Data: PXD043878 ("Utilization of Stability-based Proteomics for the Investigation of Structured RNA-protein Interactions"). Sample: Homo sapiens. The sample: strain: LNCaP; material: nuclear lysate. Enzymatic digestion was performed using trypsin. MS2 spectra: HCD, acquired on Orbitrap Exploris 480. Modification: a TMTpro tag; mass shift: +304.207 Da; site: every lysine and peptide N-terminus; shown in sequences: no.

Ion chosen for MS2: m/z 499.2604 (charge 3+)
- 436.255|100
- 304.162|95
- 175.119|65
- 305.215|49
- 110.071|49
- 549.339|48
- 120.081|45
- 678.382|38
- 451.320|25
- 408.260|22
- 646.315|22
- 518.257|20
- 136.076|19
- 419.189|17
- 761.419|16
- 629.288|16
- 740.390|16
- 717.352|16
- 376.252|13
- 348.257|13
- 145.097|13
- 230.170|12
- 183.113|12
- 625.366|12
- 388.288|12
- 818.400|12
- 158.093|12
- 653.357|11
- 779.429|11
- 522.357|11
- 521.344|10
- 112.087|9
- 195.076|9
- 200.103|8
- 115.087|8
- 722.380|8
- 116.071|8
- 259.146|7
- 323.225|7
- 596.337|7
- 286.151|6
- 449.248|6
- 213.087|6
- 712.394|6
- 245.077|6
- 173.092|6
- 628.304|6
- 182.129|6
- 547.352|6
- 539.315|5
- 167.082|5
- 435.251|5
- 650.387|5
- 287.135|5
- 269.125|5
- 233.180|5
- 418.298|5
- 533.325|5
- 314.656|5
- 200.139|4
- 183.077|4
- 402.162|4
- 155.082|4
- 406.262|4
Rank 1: MIETAQVDER
Conf.: 99%
Not ruled out: none in contention
Mods: only the fixed ones; Molecular formula: C56[13C]7H107N15[15N]2O22S; Calculated mass: 1494.7673 Da; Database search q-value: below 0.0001; From protein: Ras-related protein Rab-21 (RAB21, Q9UL25); Residues: 180-189; Protein's organism: Homo sapiens; Precursor neutral mass: 1494.759 Da; Residues the ladder does not order: none
Ions assigned:
mz,ion
112.087,Imm-R-NH3
145.097,internal-TA-CO
155.082,internal-TA-H2O
158.093,y1-NH3
173.092,internal-TA
175.119,y1
200.103,internal-AQ
245.077,internal-DE
286.151,y2-H2O
287.135,y2-NH3
304.162,y2
305.215,whole tag
314.656,y5-H2O++
402.162,y3-NH3
408.260,a1
419.189,y3
436.255,b1
518.257,y4
521.344,a2
549.339,b2
628.304,y5-H2O
629.288,y5-NH3
646.315,y5
650.387,a3
678.382,b3
717.352,y6
761.419,b4-H2O
779.429,b4
818.400,y7